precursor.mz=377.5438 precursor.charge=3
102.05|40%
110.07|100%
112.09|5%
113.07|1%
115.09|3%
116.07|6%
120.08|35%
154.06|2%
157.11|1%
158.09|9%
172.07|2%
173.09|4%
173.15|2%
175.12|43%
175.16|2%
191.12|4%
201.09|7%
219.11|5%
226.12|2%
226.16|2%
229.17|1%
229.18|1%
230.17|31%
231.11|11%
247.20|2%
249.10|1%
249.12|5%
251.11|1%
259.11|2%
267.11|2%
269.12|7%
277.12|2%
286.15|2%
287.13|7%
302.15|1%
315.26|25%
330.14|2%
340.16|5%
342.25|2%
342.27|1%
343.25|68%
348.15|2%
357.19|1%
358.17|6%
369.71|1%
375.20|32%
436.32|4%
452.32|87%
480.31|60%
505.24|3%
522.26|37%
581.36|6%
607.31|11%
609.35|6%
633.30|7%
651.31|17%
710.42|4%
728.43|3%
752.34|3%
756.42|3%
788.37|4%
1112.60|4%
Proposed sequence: (+229.16)-LHEFAER (confidence 99%)
Monoisotopic mass: 1129.6083 Da; Precursor mass error: +1.1 ppm; Cleavages seen: 5 of 6; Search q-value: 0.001; Species: Nematostella vectensis; Residues the ladder does not order: A5-E6
What each peak is:
m/z 102.05: immonium E
m/z 110.07: immonium H
m/z 112.09: immonium R-NH3
m/z 120.08: immonium F
m/z 157.11: y1-H2O
m/z 158.09: y1-NH3
m/z 173.09: int(AE-CO)
m/z 175.12: y1
m/z 191.12: int(FA-CO)
m/z 201.09: int(AE)
m/z 219.11: int(FA)
m/z 230.17: tag ion
m/z 249.10: int(HE-H2O)
m/z 249.12: int(EF-CO)
m/z 259.11: int(EF-H2O)
m/z 267.11: int(HE)
m/z 277.12: int(EF)
m/z 286.15: y2-H2O
m/z 287.13: y2-NH3
m/z 315.26: a1
m/z 330.14: int(EFA-H2O)
m/z 343.25: b1
m/z 348.15: int(EFA)
m/z 357.19: y3-H2O
m/z 358.17: y3-NH3
m/z 369.71: b4-H2O^2
m/z 375.20: y3
m/z 452.32: a2
m/z 480.31: b2
m/z 505.24: y4-NH3
m/z 522.26: y4
m/z 581.36: a3
m/z 609.35: b3
m/z 633.30: y5-H2O
m/z 651.31: y5
m/z 728.43: a4
m/z 756.42: b4
m/z 788.37: y6

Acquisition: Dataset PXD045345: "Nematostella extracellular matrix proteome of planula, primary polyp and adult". Taxonomy: Nematostella vectensis. Recorded for this sample: material: decellularized mesoglea (extracellular matrix). The proteins had been digested by trypsin. Instrument of acquisition: Q Exactive.